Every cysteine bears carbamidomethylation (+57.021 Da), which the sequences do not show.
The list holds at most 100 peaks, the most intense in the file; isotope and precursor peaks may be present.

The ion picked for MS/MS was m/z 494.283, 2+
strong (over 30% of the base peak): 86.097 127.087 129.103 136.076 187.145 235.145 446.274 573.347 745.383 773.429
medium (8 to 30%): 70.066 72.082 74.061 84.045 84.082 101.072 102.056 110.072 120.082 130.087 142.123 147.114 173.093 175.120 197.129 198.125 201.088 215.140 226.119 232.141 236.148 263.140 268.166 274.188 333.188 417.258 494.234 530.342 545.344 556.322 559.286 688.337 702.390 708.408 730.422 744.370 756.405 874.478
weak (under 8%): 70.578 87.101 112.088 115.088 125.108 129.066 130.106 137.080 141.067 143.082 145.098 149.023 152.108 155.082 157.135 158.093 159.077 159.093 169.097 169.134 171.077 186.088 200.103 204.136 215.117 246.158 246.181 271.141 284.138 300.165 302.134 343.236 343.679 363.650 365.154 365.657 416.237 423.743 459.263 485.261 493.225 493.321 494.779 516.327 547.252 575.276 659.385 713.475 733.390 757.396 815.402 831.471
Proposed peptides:
1. LTAEGVK(+43.01)AR, 0.90
Formula: C41H74N14O14
Calculated monoisotopic mass: 986.5509 Da
Backbone bonds with an ion: 8 of 8
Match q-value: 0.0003
Precursor neutral mass: 986.551 Da
Order taken from the database: none
Fragment ions:
imm V	72.082
imm T	74.061
imm E-18	84.045
imm L/I	86.097
imm L/I iso1	87.101
imm E	102.056
imm R-17	112.088
y1-17	158.093
y1	175.120
a2	187.145
b2-18	197.129
b2	215.140
y2	246.158
b3-18	268.166
int. TAE	302.134
y3	417.258
y4	516.327
y5-17	556.322
y5	573.347
y6	702.390
y7-17	756.405
y7	773.429
y8	874.478

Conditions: Sample origin: Enterobacter cloacae. Sample conditions: strain: ATCC 23355; material: cell lysate; extract: streptavidin enrichment of click-labelled proteins. Protease: trypsin. Mass spectrometer used: Q Exactive Plus. Where isotope peaks gave a fragment's charge, it was converted to its singly charged m/z.